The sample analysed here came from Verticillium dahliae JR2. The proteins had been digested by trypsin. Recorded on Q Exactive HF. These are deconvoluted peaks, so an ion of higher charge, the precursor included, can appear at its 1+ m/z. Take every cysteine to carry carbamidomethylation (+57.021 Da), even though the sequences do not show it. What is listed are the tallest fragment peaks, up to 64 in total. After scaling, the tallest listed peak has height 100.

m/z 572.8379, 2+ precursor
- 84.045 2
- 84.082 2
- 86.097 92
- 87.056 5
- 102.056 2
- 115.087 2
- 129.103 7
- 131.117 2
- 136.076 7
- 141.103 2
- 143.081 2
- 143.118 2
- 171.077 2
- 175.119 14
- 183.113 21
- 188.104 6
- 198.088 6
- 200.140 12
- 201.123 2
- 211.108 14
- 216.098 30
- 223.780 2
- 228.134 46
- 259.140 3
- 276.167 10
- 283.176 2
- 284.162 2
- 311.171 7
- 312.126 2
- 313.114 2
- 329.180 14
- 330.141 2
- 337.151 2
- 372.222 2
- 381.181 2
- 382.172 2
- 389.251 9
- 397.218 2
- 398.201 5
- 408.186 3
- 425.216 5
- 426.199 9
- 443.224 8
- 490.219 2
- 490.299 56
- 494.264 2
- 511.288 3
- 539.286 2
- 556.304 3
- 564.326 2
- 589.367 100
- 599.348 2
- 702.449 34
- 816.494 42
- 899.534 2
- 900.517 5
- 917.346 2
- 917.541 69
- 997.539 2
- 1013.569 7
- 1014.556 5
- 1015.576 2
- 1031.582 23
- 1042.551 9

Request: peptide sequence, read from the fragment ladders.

The precursor at m/z 572.8379 with charge 2+ has a neutral mass of 1143.661 Da.

y series, read from the C-terminus, starting from water plus a proton (19.018):
y1 175.119: +156.101 = R
y2 276.167: +101.048 = T
y3 389.251: +113.084 = L/I
y4 490.299: +101.048 = T
y5 589.367: +99.068 = V
y6 702.449: +113.082 = L/I
y7 816.494: +114.045 = N
y8 917.541: +101.047 = T
y9 1031.582: +114.041 = N
Gap from the last y ion to MH+: 113.09 = L/I

Stepping through the b ions from the N-terminus, beginning from a proton (1.007):
b2 228.134: +227.127 = a gap that fits A + R, or L/I + N, or Q + V (order open)
b3 329.180: +101.046 = T
b4 443.224: +114.044 = N
b5 556.304: +113.080 = L/I

Calculated mass 1143.661 Da; matched peptide INTNIVTLTR. The masses do not tell L from I, so that choice is not read from the ladders.

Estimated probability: 99%
Annotated peaks:
  86.097 imm. L/I
  87.056 imm. N
  175.119 y1
  183.113 int VT-H2O
  188.104 int NT-CO
  198.088 int NT-H2O
  200.140 a2
  201.123 int VT
  211.108 b2-NH3
  216.098 int NT
  228.134 b2
  259.140 y2-NH3
  276.167 y2
  311.171 b3-H2O
  329.180 b3
  330.141 int NTN
  372.222 y3-NH3
  389.251 y3
  425.216 b4-H2O
  426.199 b4-NH3
  443.224 b4
  490.299 y4
  539.286 b5-NH3
  556.304 b5
  564.326 prec-NH3^2
  589.367 y5
  702.449 y6
  816.494 y7
  899.534 y8-H2O
  900.517 y8-NH3
  917.541 y8
  1013.569 y9-H2O
  1014.556 y9-NH3
  1031.582 y9